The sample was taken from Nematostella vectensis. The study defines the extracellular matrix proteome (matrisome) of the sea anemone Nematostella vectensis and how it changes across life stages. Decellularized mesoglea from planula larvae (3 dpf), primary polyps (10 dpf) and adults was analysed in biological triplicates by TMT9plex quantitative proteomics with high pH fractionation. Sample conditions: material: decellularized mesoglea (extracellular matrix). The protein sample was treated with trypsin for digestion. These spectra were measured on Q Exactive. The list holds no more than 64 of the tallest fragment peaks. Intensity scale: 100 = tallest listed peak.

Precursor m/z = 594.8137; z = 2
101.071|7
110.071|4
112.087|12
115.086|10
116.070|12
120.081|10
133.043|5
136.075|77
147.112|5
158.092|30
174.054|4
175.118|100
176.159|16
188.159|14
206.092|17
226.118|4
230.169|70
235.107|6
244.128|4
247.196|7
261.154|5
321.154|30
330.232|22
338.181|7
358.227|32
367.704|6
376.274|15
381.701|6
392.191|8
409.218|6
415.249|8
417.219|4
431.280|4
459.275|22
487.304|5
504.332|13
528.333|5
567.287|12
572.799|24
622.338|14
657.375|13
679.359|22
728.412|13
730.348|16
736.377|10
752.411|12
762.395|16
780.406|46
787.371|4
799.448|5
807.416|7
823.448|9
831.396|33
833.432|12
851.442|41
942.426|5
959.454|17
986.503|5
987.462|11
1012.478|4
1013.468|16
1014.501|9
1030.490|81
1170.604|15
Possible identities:
* [TMT6plex]-QTYGTAYR, 0.99
Modified residues: a TMT 6/10/11-plex tag on the N-terminus | Calculated monoisotopic mass: 1187.6138 Da | Matched intensity: 62% | Measured neutral mass: 1187.613 Da
Interpreted peaks:
ion	m/z
imm Q	101.07
imm R-NH3	112.09
imm Y	136.08
y1-NH3	158.09
y1	175.12
tag ion	230.17
int AY	235.11
y2-NH3	321.15
a1	330.23
y2	338.18
b1	358.23
y3-NH3	392.19
y3	409.22
a2	431.28
b2	459.28
y5	567.29
b3	622.34
b4	679.36
y6	730.35
a5	752.41
b5-H2O	762.40
b5	780.41
a6	823.45
y7	831.40
b6-H2O	833.43
b6	851.44
b7	1014.50